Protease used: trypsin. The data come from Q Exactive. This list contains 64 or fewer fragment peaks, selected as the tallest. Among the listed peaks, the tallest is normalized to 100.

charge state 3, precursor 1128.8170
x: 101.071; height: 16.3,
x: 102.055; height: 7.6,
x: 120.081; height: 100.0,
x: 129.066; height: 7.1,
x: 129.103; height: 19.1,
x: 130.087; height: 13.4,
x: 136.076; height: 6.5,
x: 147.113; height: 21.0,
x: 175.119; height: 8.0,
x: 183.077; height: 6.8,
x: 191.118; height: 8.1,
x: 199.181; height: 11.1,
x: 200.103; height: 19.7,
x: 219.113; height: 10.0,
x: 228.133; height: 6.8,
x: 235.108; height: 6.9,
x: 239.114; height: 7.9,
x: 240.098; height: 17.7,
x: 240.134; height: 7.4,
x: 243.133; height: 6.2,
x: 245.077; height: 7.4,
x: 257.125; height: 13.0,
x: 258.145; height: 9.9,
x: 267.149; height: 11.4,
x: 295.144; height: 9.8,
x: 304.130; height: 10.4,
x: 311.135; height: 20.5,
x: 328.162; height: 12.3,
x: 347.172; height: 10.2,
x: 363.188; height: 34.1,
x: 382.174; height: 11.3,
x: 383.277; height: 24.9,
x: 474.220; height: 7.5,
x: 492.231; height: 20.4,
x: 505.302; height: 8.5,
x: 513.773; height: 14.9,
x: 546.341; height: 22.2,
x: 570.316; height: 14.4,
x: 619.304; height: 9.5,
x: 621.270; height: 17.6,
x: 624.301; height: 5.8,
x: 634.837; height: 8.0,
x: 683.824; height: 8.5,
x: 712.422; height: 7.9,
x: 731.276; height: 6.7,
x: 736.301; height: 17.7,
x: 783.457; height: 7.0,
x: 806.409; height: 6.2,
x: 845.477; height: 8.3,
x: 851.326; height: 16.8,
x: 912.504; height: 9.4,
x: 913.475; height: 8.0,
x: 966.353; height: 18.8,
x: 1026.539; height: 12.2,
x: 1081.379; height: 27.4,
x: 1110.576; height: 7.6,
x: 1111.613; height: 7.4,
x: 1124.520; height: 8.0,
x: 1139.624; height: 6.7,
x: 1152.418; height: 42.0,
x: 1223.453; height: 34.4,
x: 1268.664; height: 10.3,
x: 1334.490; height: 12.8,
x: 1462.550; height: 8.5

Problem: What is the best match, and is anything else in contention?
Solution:
1. LIRYPS[Phospho]AENLESSFFAQQAADDDDEESEK	0.99

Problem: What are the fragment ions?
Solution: imm(Q) at 101.071 | imm(E) at 102.055 | imm(F) at 120.081 | y1-18 at 129.103 | y1-17 at 130.087 | imm(Y) at 136.076 | y1 at 147.113 | int FA-28 at 191.118 | a2 at 199.181 | int AQ at 200.103 | int FA at 219.113 | int NL at 228.133 | int SF at 235.108 | int LE at 243.133 | int DE at 245.077 | int QQ at 257.125 | y2-18 at 258.145 | int FF-28 at 267.149 | int FF at 295.144 | int AQQ at 328.162 | int FAQ at 347.172 | y3 at 363.188 | int SFF at 382.174 | b3 at 383.277 | y4-18 at 474.220 | y4 at 492.231 | b9-98^2 at 513.773 | b4 at 546.341 | b10-98^2 at 570.316 | b10^2 at 619.304 | y5 at 621.270 | b11-98^2 at 634.837 | b11^2 at 683.824 | y6 at 736.301 | b7-98 at 783.457 | y7 at 851.326 | y8 at 966.353 | b9-98 at 1026.539 | y9 at 1081.379 | b9 at 1124.520 | b10-98 at 1139.624 | y10 at 1152.418 | y11 at 1223.453 | b11-98 at 1268.664 | y12-17 at 1334.490 | y13-17 at 1462.550